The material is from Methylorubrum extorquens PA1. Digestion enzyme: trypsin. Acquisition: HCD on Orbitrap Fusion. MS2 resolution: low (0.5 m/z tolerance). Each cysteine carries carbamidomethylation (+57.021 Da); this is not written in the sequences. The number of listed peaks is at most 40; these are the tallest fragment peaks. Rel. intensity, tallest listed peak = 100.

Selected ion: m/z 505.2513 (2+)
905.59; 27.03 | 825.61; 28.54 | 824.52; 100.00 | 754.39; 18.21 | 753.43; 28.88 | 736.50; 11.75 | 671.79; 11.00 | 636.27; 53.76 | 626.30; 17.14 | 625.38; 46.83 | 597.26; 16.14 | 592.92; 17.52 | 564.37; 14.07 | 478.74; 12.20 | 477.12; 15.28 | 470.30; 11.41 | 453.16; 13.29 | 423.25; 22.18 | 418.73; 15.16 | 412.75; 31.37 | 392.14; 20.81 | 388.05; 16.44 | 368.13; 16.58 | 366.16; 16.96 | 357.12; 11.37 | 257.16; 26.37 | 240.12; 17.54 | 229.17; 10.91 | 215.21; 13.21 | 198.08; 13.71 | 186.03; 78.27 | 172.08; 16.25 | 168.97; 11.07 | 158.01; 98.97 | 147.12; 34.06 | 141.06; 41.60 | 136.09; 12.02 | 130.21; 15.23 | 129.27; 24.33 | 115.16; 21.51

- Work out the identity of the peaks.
  136.09 immonium Y
147.12 y1
158.01 a2
186.03 b2
229.17 a3
240.12 b3-NH3
257.16 b3
368.13 b4-NH3 or y6-H2O^2+
412.75 y7^2+
423.25 y3
625.38 y5
626.30 y5 13C
753.43 y6
754.39 y6 13C
824.52 y7
825.61 y7 13C

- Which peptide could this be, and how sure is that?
  NAAQSDYIK - 99%

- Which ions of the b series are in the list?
  b2 and b3.

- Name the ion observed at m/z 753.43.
  The identity of the m/z 753.43 peak is y6: the last 6 residues (QSDYIK), charge 1+.

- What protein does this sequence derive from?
  PhoH-like protein (ybeZ, A0A2N9AP38), residues 148 to 156 (other genes whose proteins hold it: 1).